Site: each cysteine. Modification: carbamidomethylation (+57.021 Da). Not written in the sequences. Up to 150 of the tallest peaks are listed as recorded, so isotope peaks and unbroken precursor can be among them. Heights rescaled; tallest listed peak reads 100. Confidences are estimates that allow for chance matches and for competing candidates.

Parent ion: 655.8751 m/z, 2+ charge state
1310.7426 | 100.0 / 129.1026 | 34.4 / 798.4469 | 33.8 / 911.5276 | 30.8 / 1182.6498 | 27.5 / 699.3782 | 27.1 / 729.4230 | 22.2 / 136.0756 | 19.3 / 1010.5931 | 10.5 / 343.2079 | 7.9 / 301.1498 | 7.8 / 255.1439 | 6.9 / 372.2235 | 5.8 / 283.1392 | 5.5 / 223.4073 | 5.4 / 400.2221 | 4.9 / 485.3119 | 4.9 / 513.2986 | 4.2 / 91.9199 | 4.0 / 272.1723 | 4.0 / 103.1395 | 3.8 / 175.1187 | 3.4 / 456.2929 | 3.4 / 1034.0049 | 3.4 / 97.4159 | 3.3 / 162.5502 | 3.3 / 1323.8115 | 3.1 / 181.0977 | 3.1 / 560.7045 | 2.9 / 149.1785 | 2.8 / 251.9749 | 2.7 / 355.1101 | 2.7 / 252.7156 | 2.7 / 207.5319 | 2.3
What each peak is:
175.1187 y1+
272.1723 y2+
343.2079 y3+
456.2929 y4+
699.3782 y6+
798.4469 y7+
911.5276 y8+
1010.5931 y9+
1182.6498 y11+
301.1498 b3+
400.2221 b4+
513.2986 b5+
255.1439 y2-NH3+
283.1392 b3-H2O+
372.2235 a4+
1310.7426 precursor+
Top hit: KGDVLVNEIAPR
Chance of being right: 99%
Other possibilities: nothing close
Precursor error: +0.2 ppm; Share of listed intensity explained: 69%; Bond coverage: 9 of 11; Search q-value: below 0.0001; Protein: N5-carboxyaminoimidazole ribonucleotide synthase (purK, A0A060HMB6); Taxon: Nitrososphaera viennensis; Neutral mass: 1309.736 Da

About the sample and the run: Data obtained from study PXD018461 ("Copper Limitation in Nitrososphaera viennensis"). This sample is of Nitrososphaera viennensis EN76 origin. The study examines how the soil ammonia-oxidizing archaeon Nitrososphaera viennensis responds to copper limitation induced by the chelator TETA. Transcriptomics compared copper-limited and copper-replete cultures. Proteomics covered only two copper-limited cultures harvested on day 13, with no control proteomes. Recorded for this sample: strain: EN76; material: cells; treatment: copper limitation (TETA chelator); time: 13 days; extract: TRIzol protein extract. The protease used was trypsin. Acquisition instrument: Q Exactive Plus. Fragments with a clear isotope pattern were recalculated as singly charged ions.